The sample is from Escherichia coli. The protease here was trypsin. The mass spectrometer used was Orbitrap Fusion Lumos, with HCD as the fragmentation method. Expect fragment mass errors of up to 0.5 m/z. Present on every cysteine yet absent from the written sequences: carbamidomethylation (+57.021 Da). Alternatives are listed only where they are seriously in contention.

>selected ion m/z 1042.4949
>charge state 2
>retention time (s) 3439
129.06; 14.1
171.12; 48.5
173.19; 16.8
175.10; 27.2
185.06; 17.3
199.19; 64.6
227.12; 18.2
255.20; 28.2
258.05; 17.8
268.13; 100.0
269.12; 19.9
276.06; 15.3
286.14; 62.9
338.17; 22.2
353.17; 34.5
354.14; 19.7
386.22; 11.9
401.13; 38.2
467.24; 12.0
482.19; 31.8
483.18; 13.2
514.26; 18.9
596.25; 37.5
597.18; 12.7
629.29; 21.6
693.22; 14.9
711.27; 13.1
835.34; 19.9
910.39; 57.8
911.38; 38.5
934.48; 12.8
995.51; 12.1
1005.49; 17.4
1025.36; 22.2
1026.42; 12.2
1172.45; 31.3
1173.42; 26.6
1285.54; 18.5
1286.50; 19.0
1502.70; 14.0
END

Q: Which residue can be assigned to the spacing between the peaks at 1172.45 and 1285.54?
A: The distance between the peaks is 113.09, which fits the residue mass of leucine or isoleucine (L/I), 113.08.

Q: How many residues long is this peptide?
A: It has 18 residues.

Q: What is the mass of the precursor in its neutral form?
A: Result 2082.975 Da; calc: (m/z − 1.00728) × 2.

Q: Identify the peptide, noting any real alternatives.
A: VVSLPSTDIFDAQDEEYR
Conf.: 99%

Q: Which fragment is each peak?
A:
m/z 268.13: b3-H2O
m/z 199.19: b2
m/z 286.14: b3
m/z 910.39: y7
m/z 171.12: a2
m/z 911.38: y7 iso1
m/z 596.25: y4
m/z 1172.45: y9
m/z 175.10: y1
m/z 1173.42: y9 iso1
m/z 338.17: y2
m/z 1025.36: y8
m/z 1285.54: y10
m/z 258.05: a3
m/z 693.22: y5-H2O
m/z 711.27: y5
m/z 934.48: y16-H2O++
m/z 597.18: y4 iso1
m/z 1026.42: y8 iso1
m/z 467.24: y3

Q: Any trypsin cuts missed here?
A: It has none.

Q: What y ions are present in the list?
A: y1, y2, y3, y4, y5, y7, y8, y9 and y10.

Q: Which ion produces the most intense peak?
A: You are looking at b3-H2O at m/z 268.13, which corresponds to the first 3 residues (VVS), charge 1+ after loss of water.